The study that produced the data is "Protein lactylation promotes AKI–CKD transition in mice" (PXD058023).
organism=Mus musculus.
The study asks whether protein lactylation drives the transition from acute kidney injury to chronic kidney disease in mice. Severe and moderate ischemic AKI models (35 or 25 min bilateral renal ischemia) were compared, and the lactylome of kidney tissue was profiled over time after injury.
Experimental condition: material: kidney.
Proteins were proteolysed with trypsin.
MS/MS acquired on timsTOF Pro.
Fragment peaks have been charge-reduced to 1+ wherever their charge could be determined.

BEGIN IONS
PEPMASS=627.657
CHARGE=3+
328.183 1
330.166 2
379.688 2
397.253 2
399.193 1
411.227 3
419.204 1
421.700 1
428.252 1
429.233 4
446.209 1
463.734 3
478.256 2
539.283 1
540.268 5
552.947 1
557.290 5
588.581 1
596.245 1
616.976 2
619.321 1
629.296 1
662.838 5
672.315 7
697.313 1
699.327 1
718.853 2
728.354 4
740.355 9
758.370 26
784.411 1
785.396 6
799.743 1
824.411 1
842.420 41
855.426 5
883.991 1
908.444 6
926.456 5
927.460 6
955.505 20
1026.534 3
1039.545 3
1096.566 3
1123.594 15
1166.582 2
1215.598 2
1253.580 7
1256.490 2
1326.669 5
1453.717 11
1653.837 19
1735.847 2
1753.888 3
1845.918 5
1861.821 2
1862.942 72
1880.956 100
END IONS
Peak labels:
ion	m/z
y_3 +LHK	397.253
y_5 +DC(cam)	672.315
y_6 +I	785.396
y_7 +G	842.420
y_8 +L	955.505
y_8(2+)	478.256
y_9 +A	1026.534
y_10 +P	1123.594
y_11(2+) +N	619.321
y_13 +ES	1453.717
y_14 +K(lac)	1653.837
b_3 +QVK(lac)	428.252
b_4 +E	557.290
b_6 +SN	758.370
b_6(2+)	379.688
b_7 +P	855.426
b_8 +A	926.456
b_8(2+)	463.734
b_9 +L	1039.545
b_10 +G	1096.566
b_12(2+) +ID	662.838
y_7-H2O	824.411
y_13-NH3(2+)	718.853
b_3-NH3	411.227
b_4-H2O	539.283
b_4-NH3	540.268
b_6-H2O	740.355
b_8-H2O	908.444
precursor	1880.956
K(lac)E internal	330.166
VK(lac)E internal	429.233
b_8 iso1	927.460
Candidate peptides:
1) QVK(lac)ESNPALGIDC(cam)LHK (35%)